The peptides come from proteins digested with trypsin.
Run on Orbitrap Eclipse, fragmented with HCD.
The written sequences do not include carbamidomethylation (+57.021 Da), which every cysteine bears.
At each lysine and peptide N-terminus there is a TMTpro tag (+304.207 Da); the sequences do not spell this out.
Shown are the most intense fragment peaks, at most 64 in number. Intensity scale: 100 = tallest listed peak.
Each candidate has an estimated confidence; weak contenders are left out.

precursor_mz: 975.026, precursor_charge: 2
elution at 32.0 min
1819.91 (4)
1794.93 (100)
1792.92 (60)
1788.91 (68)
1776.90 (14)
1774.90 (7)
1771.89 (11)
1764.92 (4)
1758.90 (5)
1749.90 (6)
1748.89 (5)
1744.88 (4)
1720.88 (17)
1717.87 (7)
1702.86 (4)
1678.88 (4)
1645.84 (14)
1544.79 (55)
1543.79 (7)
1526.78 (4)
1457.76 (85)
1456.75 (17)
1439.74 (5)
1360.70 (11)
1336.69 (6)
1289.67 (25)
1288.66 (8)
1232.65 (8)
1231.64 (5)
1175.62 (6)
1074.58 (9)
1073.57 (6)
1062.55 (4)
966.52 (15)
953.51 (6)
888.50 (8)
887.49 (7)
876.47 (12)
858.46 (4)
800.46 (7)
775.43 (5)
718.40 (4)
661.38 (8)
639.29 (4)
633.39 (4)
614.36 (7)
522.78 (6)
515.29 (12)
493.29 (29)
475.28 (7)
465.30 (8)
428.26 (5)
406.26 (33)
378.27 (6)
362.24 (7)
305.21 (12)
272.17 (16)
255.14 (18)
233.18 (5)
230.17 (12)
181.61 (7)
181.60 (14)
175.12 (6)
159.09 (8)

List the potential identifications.
TSPAGGTWSSVVSGVPR
ID confidence: 0.99
Not ruled out: none in contention

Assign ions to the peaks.
175.12 → y1
272.17 → y2
428.26 → y4
515.29 → y5
614.36 → y6
800.46 → y8
887.49 → y9
1073.57 → y10
1231.64 → y12
1288.66 → y13
1456.75 → y15
1543.79 → y16
406.26 → b1
493.29 → b2
661.38 → b4
718.40 → b5
775.43 → b6
876.47 → b7
1062.55 → b8
255.14 → y2-NH3
475.28 → b2-H2O
858.46 → b7-H2O
378.27 → a1
465.30 → a2
633.39 → a4
159.09 → imm(W)
305.21 → intact tag